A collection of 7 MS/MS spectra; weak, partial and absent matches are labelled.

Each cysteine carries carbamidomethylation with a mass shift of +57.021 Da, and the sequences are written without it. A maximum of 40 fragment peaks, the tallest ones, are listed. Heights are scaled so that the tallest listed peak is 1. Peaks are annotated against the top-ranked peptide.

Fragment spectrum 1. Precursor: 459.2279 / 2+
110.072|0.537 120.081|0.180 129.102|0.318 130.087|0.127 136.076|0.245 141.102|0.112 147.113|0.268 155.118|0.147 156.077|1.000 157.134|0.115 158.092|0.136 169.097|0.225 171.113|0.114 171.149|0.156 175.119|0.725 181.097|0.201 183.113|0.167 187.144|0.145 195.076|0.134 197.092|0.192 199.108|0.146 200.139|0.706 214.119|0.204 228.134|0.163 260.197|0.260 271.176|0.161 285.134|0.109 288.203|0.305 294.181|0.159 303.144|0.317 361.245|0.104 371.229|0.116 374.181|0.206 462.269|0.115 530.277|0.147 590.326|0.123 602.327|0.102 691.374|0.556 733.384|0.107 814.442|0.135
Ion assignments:
* 156.077 = y1
* 303.144 = y2
* 374.181 = y3
* 530.277 = y5
* 214.119 = b2
* 285.134 = y2-H2O
* 197.092 = b2-NH3
* 228.134 = int GVA
* 110.072 = H immonium
* 120.081 = F immonium
Candidate: VNSSGVAFH (almost certain)
Bond coverage: 5 of 8

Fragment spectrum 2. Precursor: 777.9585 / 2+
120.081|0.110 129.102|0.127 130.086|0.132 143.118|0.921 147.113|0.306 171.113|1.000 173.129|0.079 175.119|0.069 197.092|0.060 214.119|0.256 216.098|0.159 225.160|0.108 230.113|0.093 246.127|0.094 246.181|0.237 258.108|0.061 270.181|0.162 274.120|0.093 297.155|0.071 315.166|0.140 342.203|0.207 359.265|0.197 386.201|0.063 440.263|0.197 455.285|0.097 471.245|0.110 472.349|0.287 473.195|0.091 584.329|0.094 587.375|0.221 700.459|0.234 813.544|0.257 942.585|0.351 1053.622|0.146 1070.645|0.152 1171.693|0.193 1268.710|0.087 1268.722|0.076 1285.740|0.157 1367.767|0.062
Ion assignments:
* 147.113 = y1
* 246.181 = y2
* 359.265 = y3
* 472.349 = y4
* 587.375 = y5
* 700.459 = y6
* 813.544 = y7
* 942.585 = y8
* 1070.645 = y9
* 1171.693 = y10
* 1285.740 = y11
* 171.113 = b2
* 270.181 = b3
* 129.102 = y1-H2O
* 130.086 = y1-NH3
* 1053.622 = y9-NH3
* 1268.710 = y11-NH3
* 1367.767 = y12-NH3
* 143.118 = a2
* 214.119 = int VN
* 216.098 = int NT
* 230.113 = int TQ
* 258.108 = int QE
* 297.155 = int VNT-H2O
* 315.166 = int VNT
* 342.203 = int LLD
* 455.285 = int LLDL
* 471.245 = int ELLD
Candidate: AVVNTQELLDLLVK (almost certain)
Bond coverage: 12 of 13

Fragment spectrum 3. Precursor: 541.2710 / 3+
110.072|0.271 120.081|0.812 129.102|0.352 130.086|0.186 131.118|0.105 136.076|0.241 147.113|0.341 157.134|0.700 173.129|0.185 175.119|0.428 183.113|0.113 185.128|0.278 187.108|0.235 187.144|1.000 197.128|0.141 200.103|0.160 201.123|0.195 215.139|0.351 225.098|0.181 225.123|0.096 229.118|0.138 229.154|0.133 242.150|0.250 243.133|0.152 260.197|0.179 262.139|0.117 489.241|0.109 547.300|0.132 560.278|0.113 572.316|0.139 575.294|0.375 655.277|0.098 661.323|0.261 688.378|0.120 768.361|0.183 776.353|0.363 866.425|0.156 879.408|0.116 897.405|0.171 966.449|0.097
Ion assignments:
* 147.113 = y1
* 260.197 = y2
* 489.241 = y13³⁺
* 575.294 = b5
* 688.378 = b6
* 129.102 = y1-H2O
* 130.086 = y1-NH3
* 547.300 = a5
* 120.081 = F immonium
Candidate: RFEAALQAAECDIK (more likely than not)

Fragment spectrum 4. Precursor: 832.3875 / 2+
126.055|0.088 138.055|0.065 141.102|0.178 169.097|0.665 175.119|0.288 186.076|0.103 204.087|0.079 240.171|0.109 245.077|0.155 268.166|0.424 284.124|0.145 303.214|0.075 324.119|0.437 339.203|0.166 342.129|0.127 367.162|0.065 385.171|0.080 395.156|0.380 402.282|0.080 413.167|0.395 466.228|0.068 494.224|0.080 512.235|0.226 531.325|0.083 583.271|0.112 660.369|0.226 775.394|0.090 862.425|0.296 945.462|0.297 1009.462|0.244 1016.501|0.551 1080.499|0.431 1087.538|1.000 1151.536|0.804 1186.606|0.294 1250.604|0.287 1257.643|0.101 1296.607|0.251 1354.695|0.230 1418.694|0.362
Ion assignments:
* 175.119 = y1
* 303.214 = y2
* 402.282 = y3
* 531.325 = y4
* 660.369 = y5
* 775.394 = y6
* 862.425 = y7
* 1009.462 = y8
* 1080.499 = y9
* 1151.536 = y10
* 1250.604 = y11
* 1418.694 = y13
* 245.077 = b2
* 342.129 = b3
* 413.167 = b4
* 512.235 = b5
* 583.271 = b6
* 945.462 = y8-CH4SO
* 1016.501 = y9-CH4SO
* 1087.538 = y10-CH4SO
* 1186.606 = y11-CH4SO
* 1257.643 = y12-CH4SO
* 1354.695 = y13-CH4SO
* 324.119 = b3-H2O
* 395.156 = b4-H2O
* 494.224 = b5-H2O
* 385.171 = a4
* 141.102 = int PA-CO
* 169.097 = int PA
* 268.166 = int PAV
* 284.124 = int DPA
* 339.203 = int PAVA
Candidate: EDPAVAAM(ox)SDEEVKR at M+1 (almost certain)
Bond coverage: 13 of 14

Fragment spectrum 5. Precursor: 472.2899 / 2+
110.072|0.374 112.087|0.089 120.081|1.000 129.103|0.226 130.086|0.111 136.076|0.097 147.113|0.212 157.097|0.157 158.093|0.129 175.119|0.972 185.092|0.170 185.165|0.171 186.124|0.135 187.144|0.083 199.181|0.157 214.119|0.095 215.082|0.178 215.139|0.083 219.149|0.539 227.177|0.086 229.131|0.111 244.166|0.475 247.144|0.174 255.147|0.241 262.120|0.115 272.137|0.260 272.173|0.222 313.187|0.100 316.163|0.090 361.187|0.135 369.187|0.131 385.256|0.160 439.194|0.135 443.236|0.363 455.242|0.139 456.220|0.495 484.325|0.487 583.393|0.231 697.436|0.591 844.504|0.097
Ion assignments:
* 175.119 = y1
* 272.173 = y2
* 385.256 = y3
* 484.325 = y4
* 583.393 = y5
* 697.436 = y6
* 844.504 = y7
* 247.144 = b2
* 361.187 = b3
* 158.093 = y1-NH3
* 255.147 = y2-NH3
* 229.131 = b2-H2O
* 219.149 = a2
* 186.124 = int NV-CO
* 214.119 = int NV
* 262.120 = int FN
* 313.187 = int NVV
* 112.087 = R-NH3 immonium
* 120.081 = F immonium
Candidate: VFNVVIPR (almost certain)
Bond coverage: 7 of 7

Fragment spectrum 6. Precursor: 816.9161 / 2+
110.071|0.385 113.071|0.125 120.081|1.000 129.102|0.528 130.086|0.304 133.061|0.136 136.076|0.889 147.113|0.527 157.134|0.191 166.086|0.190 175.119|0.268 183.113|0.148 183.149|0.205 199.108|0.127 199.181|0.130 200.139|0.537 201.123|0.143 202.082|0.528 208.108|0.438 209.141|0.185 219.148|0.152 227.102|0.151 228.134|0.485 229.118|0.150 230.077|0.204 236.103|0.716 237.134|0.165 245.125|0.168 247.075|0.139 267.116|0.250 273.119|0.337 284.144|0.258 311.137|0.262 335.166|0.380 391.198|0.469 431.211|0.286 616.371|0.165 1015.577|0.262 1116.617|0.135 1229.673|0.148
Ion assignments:
* 147.113 = y1
* 616.371 = y5
* 1015.577 = y9
* 1229.673 = y11
* 202.082 = b3
* 273.119 = b4
* 129.102 = y1-H2O
* 130.086 = y1-NH3
* 245.125 = a4
Candidate: SGGAMDVNTALQEVLK (highly likely)
Bond coverage: 6 of 15

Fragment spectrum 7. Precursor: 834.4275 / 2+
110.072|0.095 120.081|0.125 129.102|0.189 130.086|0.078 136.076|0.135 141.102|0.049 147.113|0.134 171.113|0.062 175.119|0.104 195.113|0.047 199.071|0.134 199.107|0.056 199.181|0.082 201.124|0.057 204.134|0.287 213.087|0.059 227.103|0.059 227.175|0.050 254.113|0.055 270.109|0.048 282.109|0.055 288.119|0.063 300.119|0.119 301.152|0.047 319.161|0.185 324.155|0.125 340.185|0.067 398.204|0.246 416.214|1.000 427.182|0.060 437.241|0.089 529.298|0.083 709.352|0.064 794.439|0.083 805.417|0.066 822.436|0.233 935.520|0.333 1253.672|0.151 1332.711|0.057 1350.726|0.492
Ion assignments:
* 147.113 = y1
* 204.134 = y2
* 319.161 = y3
* 416.214 = y4
* 529.298 = y5
* 1253.672 = y12
* 1350.726 = y13
* 129.102 = y1-H2O
* 130.086 = y1-NH3
* 301.152 = y3-H2O
* 398.204 = y4-H2O
* 1332.711 = y13-H2O
* 199.071 = b2-H2O
* 300.119 = b3-H2O
* 171.113 = int GI
* 195.113 = int PP
* 199.107 = int TP
* 199.181 = int II-CO
* 213.087 = int PN(deam)
* 227.103 = int PE
* 227.175 = int II
* 270.109 = int PN(deam)G
* 324.155 = int PPE
* 340.185 = int PEL
* 437.241 = int PPEL
Candidate: DTTPPELTNGIIPN(deam)GK (highly likely)
Bond coverage: 7 of 15

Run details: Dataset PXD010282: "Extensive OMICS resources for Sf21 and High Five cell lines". The study's record names Spodoptera frugiperda and Trichoplusia ni. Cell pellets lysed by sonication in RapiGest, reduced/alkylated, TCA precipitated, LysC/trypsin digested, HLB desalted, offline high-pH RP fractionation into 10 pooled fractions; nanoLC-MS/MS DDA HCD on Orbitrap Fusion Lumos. The proteins were cleaved with trypsin. Note that fragments of known charge are reported as if singly charged.